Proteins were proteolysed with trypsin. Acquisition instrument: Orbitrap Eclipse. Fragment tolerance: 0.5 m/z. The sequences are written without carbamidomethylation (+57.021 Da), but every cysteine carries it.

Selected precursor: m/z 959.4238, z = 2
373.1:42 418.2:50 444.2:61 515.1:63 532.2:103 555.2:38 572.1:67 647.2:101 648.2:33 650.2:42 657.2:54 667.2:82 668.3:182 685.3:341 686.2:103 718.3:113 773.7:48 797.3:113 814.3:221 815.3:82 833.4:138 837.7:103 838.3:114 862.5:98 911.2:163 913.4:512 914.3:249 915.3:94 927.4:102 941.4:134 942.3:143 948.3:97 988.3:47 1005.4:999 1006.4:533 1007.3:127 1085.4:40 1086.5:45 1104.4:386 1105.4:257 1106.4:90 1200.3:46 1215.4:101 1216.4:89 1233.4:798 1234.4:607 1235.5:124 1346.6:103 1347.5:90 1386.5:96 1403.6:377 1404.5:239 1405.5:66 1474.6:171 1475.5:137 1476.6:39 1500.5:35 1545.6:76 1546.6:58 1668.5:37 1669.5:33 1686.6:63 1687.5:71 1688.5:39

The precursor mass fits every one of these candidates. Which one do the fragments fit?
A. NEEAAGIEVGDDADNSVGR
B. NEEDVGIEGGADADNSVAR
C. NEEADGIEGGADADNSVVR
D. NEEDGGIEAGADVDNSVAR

It is A, NEEAAGIEVGDDADNSVGR.

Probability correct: 0.99
Matched peaks: 1005.4 is y10; 1233.4 is y12; 1234.4 is y12 iso1; 1006.4 is y10 iso1; 913.4 is b9; 1104.4 is y11; 1403.6 is y14; 685.3 is b7; 1105.4 is y11 iso1; 914.3 is b9 iso1; 1404.5 is y14 iso1; 814.3 is b8; 668.3 is b7-17; 1474.6 is y15; 833.4 is y8; 1475.5 is y15 iso1; 838.3 is y17^2; 797.3 is b8-17; 718.3 is y7; 686.2 is b7 iso1; 532.2 is y5; 1346.6 is y13; 647.2 is y6; 948.3 is y9; 1386.5 is b14; 1347.5 is y13 iso1; 667.2 is b7-18; 1545.6 is y16; 1687.5 is b17 iso1; 572.1 is b6; 1686.6 is b17; 515.1 is b5; 444.2 is b4; 1546.6 is y16 iso1; 657.2 is a7; 418.2 is y4; 988.3 is y10-17; 1200.3 is b12; 1086.5 is y11-18; 373.1 is b3; 1085.4 is b11; 555.2 is b6-17; 1668.5 is b17-18; 1500.5 is b15; 648.2 is y6 iso1; 1669.5 is b17-18 iso1